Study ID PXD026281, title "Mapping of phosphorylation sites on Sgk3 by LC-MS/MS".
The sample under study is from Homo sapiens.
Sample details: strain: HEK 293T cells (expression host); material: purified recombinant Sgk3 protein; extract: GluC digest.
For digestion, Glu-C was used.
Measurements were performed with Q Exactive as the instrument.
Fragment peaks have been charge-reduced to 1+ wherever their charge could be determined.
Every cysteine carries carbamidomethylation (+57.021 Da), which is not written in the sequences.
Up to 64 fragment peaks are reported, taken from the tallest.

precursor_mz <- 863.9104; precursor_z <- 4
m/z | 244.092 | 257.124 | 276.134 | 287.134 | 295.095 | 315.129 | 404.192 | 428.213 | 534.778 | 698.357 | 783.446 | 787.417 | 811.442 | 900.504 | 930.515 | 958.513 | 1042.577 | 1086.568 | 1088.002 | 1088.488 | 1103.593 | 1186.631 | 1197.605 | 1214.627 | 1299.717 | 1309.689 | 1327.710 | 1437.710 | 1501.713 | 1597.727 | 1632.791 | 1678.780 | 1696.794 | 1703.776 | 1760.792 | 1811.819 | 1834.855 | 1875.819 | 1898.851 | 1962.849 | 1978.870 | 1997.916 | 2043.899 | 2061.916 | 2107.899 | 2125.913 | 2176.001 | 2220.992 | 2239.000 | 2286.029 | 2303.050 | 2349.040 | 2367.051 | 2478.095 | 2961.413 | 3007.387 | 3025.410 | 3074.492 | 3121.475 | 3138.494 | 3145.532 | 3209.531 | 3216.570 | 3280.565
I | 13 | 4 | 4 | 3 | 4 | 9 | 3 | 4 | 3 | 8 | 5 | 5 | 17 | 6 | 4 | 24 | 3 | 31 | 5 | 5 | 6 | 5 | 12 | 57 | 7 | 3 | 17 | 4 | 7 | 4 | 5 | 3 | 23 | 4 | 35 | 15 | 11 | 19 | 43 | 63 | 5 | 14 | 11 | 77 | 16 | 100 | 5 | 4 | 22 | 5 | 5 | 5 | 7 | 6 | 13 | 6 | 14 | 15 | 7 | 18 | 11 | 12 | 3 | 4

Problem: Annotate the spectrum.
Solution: 244.092 b3 | 257.124 internal QQ | 276.134 internal FQ | 287.134 a4 | 295.095 y2 | 315.129 b4 | 404.192 internal FQQ | 428.213 b5 | 534.778 b10-H2O^2+ | 698.357 b7 | 783.446 a8 | 811.442 b8 | 930.515 a9 | 958.513 b9 | 1086.568 b10 | 1186.631 a11 | 1197.605 b11-NH3 | 1214.627 b11 | 1299.717 a12 | 1309.689 b12-H2O | 1327.710 b12 | 1437.710 y12-CH4SO | 1501.713 y12 | 1696.794 y15-CH4SO | 1703.776 y14 | 1760.792 y15 | 1811.819 y16-CH4SO | 1875.819 y16 | 1898.851 y17-CH4SO | 1962.849 y17 | 2061.916 y18-CH4SO | 2107.899 y18-H2O | 2125.913 y18 | 2220.992 y19-H2O | 2239.000 y19 | 2303.050 y20-CH4SO | 2349.040 y20-H2O | 2367.051 y20 | 2478.095 y21-NH3 | 2961.413 y25-CH4SO | 3007.387 y25-H2O | 3025.410 y25 | 3074.492 y26-CH4SO | 3121.475 y26-NH3 | 3138.494 y26 | 3145.532 y27-CH4SO | 3209.531 y27 | 3216.570 y28-CH4SO | 3280.565 y28

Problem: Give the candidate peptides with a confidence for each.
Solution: GDAALNRLFQQIYSDGSDEVKRAM(ox)NKSFM(ox)E [near certain, 99%]